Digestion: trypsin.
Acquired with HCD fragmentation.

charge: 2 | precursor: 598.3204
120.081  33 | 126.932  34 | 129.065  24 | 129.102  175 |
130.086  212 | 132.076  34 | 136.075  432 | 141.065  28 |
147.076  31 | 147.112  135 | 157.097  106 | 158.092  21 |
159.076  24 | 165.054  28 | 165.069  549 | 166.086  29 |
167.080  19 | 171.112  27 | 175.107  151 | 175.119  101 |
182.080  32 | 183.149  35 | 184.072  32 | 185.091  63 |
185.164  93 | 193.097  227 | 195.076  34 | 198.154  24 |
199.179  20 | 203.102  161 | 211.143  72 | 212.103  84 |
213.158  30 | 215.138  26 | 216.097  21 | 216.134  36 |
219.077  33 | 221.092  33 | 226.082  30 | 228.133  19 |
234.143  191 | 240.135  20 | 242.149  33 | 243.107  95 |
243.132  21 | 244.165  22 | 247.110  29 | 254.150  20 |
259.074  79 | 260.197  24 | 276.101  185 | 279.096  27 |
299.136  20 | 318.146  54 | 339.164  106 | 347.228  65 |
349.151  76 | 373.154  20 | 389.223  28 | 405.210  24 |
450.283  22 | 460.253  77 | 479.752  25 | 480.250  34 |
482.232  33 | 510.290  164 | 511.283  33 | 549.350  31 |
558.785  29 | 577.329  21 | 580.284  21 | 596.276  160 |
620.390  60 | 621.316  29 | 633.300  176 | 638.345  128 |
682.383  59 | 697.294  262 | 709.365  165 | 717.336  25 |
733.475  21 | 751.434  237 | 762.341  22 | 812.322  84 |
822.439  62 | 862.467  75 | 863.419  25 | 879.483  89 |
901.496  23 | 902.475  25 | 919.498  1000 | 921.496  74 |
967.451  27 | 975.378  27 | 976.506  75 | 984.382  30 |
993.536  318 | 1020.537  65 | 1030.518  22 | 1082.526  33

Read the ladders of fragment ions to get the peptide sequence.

The 2+ precursor at m/z 598.3204 corresponds to a neutral mass of 1194.626 Da.

For the y series, read from the C-terminus and start from water plus a proton (19.018):
y1 147.112: +128.094 = K
y2 234.143: +87.031 = S
y3 347.228: +113.085 = L/I
y4 510.290: +163.062 = Y
y5 638.345: +128.055 = Q
y6 751.434: +113.089 = L/I
y7 879.483: +128.049 = Q
y8 993.536: +114.053 = N
What remains between the final y ion and the whole peptide (MH+)? 202.10 = a mass that would fit A + M, or T + T

What the steps support is {202.10}NQLQYLSK; they leave the rest open. I and L are not distinguished.

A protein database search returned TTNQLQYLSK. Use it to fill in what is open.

202.10 Da is TT, whose residues add up to 202.095.
Its calculated mass is 1194.624 Da, and the precursor gives 1194.626.

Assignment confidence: 99%
Annotation: y(1)-18 at 129.102, y(1)-17 at 130.086, Imm-Y at 136.075, y(1) at 147.112, a(2) at 175.107, b(2)-18 at 185.091, b(2) at 203.102, y(2)-18 at 216.134, y(2) at 234.143, b(3)-18 at 299.136, y(3) at 347.228, internal LQY at 405.210, y(4) at 510.290, y(5)-17 at 621.316, y(5) at 638.345, y(6) at 751.434, y(7)-17 at 862.467, y(7) at 879.483, y(8)-17 at 976.506, y(8) at 993.536